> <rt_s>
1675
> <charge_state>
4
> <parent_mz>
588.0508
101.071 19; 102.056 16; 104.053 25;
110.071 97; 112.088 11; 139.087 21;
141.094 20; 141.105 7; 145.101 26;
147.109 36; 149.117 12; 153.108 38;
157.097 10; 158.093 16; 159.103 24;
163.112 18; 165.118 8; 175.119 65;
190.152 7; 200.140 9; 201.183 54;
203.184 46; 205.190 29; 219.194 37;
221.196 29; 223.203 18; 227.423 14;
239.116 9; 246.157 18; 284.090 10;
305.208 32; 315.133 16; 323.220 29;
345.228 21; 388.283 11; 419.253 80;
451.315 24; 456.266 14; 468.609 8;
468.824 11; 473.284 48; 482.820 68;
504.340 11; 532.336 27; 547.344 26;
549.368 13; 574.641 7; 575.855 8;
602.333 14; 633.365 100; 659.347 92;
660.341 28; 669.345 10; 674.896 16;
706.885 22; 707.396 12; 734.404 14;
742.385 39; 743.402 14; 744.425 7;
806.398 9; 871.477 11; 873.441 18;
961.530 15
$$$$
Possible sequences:
#1 [+304.2054]-NLK[+304.2054]EGDM[+15.9949]MM[+15.9949]GEQVAR (low, 50%)
#2 [+304.2054]-NLK[+304.2054]EGDM[+15.9949]M[+15.9949]MGEQVAR (low, 45%)
Too few site-determining ions to place the modification firmly.
Organism: Capra hircus | Precursor neutral mass: 2348.174 Da
Interpreted peaks (best match): {"633.365": "b6++", "659.347": "y6+", "419.253": "b1+", "482.820": "b3++", "175.119": "y1+", "473.284": "y4+", "742.385": "y7-CH4SO+", "532.336": "b2+", "547.344": "b4++", "104.053": "imm(M)", "706.885": "b7++", "345.228": "y3+", "101.071": "imm(Q)", "246.157": "y2+", "102.056": "imm(E)", "158.093": "y1-NH3+", "602.333": "y5+", "112.088": "imm(R-NH3)", "504.340": "a2+", "806.398": "y7+", "575.855": "b5++"}

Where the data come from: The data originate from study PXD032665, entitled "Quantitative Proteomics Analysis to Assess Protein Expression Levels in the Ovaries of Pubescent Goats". The material is from Capra hircus. The sample: strain: Anhui white goat; material: ovary; itraq mix: prepubertal and pubertal ovaries. Proteolysis: trypsin. Spectra were acquired on Q Exactive HF.